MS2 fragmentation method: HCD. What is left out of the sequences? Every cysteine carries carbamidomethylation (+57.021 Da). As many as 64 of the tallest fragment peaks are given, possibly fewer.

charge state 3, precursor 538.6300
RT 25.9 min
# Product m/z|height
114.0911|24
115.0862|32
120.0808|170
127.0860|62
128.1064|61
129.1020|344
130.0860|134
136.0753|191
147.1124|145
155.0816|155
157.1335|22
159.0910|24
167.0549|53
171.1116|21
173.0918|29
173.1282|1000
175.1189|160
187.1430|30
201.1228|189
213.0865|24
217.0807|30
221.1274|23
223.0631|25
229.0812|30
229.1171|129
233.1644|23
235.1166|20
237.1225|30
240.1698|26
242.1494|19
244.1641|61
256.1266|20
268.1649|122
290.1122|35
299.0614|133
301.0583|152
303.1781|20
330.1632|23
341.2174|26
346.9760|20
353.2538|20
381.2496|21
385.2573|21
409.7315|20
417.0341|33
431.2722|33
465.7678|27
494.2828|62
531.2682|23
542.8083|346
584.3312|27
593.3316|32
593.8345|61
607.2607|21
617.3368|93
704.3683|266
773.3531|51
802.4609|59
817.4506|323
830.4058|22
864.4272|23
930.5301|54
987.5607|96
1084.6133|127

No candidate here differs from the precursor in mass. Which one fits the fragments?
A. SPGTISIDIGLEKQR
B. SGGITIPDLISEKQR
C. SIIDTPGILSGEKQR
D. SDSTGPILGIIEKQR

It's C: SIIDTPGILSGEKQR. Matched b and y ions per candidate: 3 for A, 3 for B, 14 for C and 3 for D.

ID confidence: fairly high
Annotated peaks: int PG-CO = 127.0860 | int PG = 155.0816 | int GI = 171.1116 | a(2) = 173.1282 | y(1) = 175.1189 | b(2) = 201.1228 | int DT = 217.0807 | int ID = 229.1171 | int TPG = 256.1266 | int PGI = 268.1649 | y(2) = 303.1781 | int IDT = 330.1632 | int PGIL = 381.2496 | y(3) = 431.2722 | y(8)^2+ = 465.7678 | y(9)^2+ = 494.2828 | y(10)^2+ = 542.8083 | y(11)-H2O^2+ = 584.3312 | y(11)^2+ = 593.3316 | y(5) = 617.3368 | y(6) = 704.3683 | y(7) = 817.4506 | y(8) = 930.5301 | y(9) = 987.5607 | y(10) = 1084.6133